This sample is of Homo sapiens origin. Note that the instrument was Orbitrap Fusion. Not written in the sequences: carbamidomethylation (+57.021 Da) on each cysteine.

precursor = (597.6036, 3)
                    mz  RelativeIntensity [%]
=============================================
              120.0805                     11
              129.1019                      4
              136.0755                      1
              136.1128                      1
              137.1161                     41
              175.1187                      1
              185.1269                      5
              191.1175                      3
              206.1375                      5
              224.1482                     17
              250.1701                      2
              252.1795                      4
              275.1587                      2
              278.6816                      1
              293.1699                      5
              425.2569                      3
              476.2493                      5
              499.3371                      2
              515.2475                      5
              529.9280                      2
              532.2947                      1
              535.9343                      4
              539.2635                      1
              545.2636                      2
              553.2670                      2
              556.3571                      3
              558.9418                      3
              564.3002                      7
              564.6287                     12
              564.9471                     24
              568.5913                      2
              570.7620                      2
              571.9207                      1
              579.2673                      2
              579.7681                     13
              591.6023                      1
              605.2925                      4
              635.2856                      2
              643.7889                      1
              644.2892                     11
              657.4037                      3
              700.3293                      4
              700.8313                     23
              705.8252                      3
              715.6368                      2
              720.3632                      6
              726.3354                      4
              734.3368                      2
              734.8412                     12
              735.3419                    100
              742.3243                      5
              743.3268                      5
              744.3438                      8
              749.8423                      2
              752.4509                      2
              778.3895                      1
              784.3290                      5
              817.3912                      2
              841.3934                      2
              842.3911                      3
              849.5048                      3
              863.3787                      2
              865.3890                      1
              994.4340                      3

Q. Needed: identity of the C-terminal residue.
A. It is arginine (R).

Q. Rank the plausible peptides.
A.
* SK[+8.0142]S[+79.9663]IEER[+10.0083]EEEYQR[+10.0083]: 95%

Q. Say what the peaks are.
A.
136.08  Y immonium
185.13  y1
206.14  b2-H2O
224.15  b2
293.17  b3-H3PO4
476.25  y3
515.25  y7^2
564.95  precursor-H3PO4^3
568.59  y12^3
570.76  y8-H2O^2
579.77  y8^2
591.60  precursor-H2O^3
605.29  y4
635.29  y9-H2O^2
644.29  y9^2
700.83  y10^2
734.34  y5
735.34  y11-H3PO4^2
784.33  y11^2
863.38  y6